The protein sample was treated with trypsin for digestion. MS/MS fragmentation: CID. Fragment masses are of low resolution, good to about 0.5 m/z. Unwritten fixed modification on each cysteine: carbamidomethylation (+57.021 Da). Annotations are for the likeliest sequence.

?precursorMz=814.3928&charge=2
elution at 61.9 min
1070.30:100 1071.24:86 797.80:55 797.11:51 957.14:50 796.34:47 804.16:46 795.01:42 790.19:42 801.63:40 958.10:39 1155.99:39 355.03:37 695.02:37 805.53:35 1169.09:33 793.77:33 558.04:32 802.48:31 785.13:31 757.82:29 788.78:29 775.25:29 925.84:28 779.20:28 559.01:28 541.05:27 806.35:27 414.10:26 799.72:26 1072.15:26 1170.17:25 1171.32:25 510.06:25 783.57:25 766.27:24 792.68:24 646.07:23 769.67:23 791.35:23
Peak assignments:
510.06 y(4)
541.05 b(5)-NH3
558.04 b(5)
695.02 y(6)
805.53 precursor-H2O(2+)
957.14 y(8)
958.10 y(8) iso1
1070.30 y(9)
1071.24 y(9) iso1
Match: VNNMVLFDNATFDK - strong, 90%
Modified residues: none
Elemental formula: C72H110N18O23S
Monoisotopic mass: 1626.7712 Da
Precursor error: -0.1 ppm
Explained intensity: 30%
Backbone bonds with an ion: 4 of 13
Precursor neutral mass: 1626.771 Da
Order taken from the database: V1-V5, F7-D8, N9-A10, T11-K14